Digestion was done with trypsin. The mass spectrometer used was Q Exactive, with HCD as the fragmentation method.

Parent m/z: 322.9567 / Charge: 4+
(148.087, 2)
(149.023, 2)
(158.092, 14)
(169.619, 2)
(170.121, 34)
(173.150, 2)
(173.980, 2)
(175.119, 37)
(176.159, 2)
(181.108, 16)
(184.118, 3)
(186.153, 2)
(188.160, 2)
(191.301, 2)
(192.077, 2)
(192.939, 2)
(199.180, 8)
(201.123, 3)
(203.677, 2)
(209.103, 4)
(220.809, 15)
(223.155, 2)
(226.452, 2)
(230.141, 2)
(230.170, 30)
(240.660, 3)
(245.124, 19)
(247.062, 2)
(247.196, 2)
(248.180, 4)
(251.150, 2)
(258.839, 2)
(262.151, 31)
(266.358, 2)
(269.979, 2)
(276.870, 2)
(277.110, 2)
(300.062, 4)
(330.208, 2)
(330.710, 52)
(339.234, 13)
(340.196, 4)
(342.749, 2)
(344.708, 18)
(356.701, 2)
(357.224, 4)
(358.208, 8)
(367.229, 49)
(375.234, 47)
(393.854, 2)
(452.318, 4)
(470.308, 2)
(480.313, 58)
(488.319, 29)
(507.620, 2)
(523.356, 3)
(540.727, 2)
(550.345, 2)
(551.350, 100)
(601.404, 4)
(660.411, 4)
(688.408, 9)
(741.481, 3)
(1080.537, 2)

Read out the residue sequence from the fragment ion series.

Given a precursor m/z of 322.9567 and a charge of 4+, the neutral mass equals 1287.798 Da.

y fragments, read from the C-terminus, starting with one water and one proton (19.018):
y1 175.119: +156.101 = R
y2 262.151: +87.032 = S
y3 375.234: +113.083 = L/I
y4 488.319: +113.085 = L/I
y5 601.404: +113.085 = L/I
What is left from the last y ion to MH+: 687.40 = unidentified residues

b ladder, read from the N-terminal end, beginning with a proton (1.007):
b1 367.229: +366.222 = H with the terminal +229.16
b2 480.313: +113.084 = L/I
b3 551.350: +71.037 = A
b4 688.408: +137.058 = H

We match the spectrum to (+229.16)-HLAHILLSR, calculated mass 1287.798 Da. Note that the steps do not separate L from I.

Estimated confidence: 99%
Peak annotations: 158.092 y1-NH3; 175.119 y1; 181.108 internal AH-CO; 184.118 b1^2+; 201.123 internal LS; 209.103 internal AH; 223.155 internal HI-CO; 230.141 b4^3+; 230.170 cleaved tag; 240.660 b2^2+; 245.124 y2-NH3; 251.150 internal HI; 262.151 y2; 339.234 a1; 344.708 b4^2+; 357.224 y3-H2O; 358.208 y3-NH3; 367.229 b1; 375.234 y3; 452.318 a2; 470.308 y4-H2O; 480.313 b2; 488.319 y4; 523.356 a3; 551.350 b3; 601.404 y5; 660.411 a4; 688.408 b4